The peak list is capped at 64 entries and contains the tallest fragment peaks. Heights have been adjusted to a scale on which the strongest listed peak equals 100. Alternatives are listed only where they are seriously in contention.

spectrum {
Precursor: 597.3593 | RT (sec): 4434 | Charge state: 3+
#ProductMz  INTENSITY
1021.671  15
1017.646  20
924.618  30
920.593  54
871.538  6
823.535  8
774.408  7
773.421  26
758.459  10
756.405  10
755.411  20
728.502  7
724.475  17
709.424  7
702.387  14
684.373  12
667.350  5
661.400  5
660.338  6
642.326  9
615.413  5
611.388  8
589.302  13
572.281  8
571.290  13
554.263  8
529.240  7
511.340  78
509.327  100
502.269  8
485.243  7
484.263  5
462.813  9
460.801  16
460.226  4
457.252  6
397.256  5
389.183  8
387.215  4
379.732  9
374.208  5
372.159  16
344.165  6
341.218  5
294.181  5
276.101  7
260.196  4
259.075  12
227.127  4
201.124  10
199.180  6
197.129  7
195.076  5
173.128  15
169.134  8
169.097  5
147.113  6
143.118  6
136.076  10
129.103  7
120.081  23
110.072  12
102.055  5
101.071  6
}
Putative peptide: QM(+15.99)LISLAPPVLTLHLK (0.99)
Calculated monoisotopic mass: 1789.0536 Da
Precursor error: +1.4 ppm
Matched intensity: 61%
Source protein: Ubiquitin carboxyl-terminal hydrolase 16 (USP16, Q9Y5T5)
Position in protein: 683-698
Species: Homo sapiens
Neutral mass: 1789.056 Da
What each peak is:
m/z 101.07: a1
m/z 110.07: Imm-H
m/z 129.10: y1-18
m/z 147.11: y1
m/z 169.10: internal AP
m/z 169.13: internal PV-28
m/z 173.13: internal IS-28
m/z 197.13: internal PV
m/z 201.12: internal IS
m/z 259.08: b2-17
m/z 260.20: y2
m/z 276.10: b2
m/z 294.18: internal PPV
m/z 372.16: b3-17
m/z 374.21: internal M(+15.99)LI
m/z 389.18: b3
m/z 397.26: y3
m/z 460.80: y8^2
m/z 484.26: b4-18
m/z 485.24: b4-17
m/z 502.27: b4
m/z 509.33: y9^2
m/z 571.29: b5-18
m/z 589.30: b5
m/z 611.39: y5
m/z 661.40: internal PVLTLH
m/z 684.37: b6-18
m/z 702.39: b6
m/z 709.42: b7-64
m/z 724.48: y6
m/z 755.41: b7-18
m/z 773.42: b7
m/z 823.54: y7
m/z 920.59: y8
m/z 1017.65: y9

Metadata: Organism: Homo sapiens. Sample conditions: strain: Jurkat; extract: K-GG peptide immunoprecipitation; method: SILAC triple labelling (light/medium/heavy), basic reversed-phase fractionation; fraction: basic reversed-phase fraction 6. enzyme=trypsin. Method used for fragmentation: HCD.